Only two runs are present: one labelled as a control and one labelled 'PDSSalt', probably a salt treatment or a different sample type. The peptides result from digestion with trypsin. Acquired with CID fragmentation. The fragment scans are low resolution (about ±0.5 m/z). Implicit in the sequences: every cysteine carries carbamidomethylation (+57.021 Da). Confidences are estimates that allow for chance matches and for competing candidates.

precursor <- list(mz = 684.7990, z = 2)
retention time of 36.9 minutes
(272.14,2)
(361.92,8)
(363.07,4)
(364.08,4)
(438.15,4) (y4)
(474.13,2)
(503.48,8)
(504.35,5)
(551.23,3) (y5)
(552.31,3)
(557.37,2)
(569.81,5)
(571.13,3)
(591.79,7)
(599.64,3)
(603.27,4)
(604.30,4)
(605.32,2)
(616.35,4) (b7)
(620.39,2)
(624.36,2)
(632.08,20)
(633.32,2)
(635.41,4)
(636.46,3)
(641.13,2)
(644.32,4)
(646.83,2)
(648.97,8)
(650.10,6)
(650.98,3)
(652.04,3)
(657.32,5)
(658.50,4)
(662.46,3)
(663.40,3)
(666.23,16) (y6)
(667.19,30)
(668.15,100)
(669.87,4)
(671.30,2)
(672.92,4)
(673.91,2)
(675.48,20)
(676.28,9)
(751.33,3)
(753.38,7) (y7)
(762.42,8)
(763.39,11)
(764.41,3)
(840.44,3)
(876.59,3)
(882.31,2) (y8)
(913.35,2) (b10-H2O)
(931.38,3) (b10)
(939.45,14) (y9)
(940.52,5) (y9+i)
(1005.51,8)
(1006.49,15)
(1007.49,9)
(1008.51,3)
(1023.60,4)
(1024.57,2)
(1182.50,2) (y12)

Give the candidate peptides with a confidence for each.
GEDGAGESDLGFSK
Conf.: very high, 99%
Lower-ranked matches: none in contention

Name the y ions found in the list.
y4, y5, y6, y7, y8, y9 and y12.

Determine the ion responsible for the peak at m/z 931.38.
The ion b10 accounts for m/z 931.38: the first 10 residues (GEDGAGESDL), charge 1+.

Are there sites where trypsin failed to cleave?
None were missed.